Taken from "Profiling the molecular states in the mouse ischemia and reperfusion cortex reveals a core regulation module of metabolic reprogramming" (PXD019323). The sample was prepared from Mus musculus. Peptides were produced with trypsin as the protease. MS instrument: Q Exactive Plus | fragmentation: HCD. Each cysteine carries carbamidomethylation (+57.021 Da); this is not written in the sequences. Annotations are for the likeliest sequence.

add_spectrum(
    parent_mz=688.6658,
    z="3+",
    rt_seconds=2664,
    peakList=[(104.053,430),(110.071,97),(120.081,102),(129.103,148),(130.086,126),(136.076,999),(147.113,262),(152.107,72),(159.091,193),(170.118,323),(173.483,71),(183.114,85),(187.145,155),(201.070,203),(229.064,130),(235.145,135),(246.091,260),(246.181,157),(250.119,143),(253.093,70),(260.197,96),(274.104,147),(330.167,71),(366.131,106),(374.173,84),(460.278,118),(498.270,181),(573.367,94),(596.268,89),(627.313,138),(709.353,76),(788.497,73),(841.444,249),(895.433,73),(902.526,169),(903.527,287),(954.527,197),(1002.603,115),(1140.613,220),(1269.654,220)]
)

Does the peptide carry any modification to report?
Yes, report hydroxyisobutyrylation on K11.

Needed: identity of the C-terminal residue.
K = lysine.

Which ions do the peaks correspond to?
136.076 Imm-Y | 104.053 Imm-M | 147.113 y_1 | 246.091 b_2 | 841.444 y_6 | 1140.613 y_8 | 1269.654 y_9 | 954.527 y_7 | 159.091 Imm-W | 498.270 y_4 | 246.181 y_2 | 129.103 y_1-H2O | 274.104 int(SDA) | 627.313 y_5 | 229.064 b_2-NH3 | 130.086 y_1-NH3 | 366.131 int(YSD) | 110.071 Imm-H | 596.268 int(K(+86.04)EHD) | 253.093 int(HD)

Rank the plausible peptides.
1. MNYSDAIEWLK(+86.04)EHDVK | 90%

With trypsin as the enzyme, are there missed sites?
It has none.

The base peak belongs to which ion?
The peak at m/z 136.076 is assigned to Imm-Y, which represents the immonium ion of tyrosine.